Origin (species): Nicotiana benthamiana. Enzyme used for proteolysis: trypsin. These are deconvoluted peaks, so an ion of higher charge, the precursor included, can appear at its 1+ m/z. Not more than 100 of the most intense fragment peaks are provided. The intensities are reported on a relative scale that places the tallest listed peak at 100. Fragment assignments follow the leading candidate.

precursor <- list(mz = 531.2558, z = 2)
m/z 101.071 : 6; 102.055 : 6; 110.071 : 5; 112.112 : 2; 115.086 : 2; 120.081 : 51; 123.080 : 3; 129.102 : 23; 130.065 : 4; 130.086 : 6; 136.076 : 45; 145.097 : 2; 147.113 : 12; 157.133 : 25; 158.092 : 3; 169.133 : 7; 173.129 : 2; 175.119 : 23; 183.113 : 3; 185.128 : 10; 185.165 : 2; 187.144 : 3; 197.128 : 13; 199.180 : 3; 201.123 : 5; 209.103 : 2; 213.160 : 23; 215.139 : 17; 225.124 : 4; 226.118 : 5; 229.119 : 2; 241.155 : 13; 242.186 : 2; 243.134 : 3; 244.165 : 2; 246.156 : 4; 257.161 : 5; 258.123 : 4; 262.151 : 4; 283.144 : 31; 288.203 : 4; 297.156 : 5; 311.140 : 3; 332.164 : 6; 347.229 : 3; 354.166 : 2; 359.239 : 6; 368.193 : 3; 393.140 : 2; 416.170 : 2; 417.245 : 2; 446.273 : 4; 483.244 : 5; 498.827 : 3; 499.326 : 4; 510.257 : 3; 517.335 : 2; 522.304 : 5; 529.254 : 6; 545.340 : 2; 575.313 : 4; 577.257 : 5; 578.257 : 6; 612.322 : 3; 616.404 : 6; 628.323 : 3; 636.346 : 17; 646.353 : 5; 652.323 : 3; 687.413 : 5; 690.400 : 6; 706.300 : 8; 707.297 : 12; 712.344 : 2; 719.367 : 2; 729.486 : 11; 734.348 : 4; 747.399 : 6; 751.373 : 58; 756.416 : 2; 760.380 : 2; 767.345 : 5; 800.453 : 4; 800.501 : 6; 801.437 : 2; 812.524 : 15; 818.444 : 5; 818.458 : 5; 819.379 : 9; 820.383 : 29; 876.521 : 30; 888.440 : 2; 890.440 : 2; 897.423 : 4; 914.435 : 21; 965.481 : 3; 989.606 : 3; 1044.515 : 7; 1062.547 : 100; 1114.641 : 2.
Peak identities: immonium F (120.081), immonium Y (136.076), y_1-NH3 (158.092), y_1 (175.119), y_2 (246.156), a_2 (283.144), b_2 (311.140), y_3 (359.239), internal YDN (393.140), y_4 (522.304), y_5 (636.346), y_6-NH3 (734.348), y_6 (751.373), y_7 (914.435)
Interpretation: FYDNYIAR (0.99)
Molecular formula: C50H68N12O14; Matched intensity: 31%; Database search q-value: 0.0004; Order not shown by the fragments: none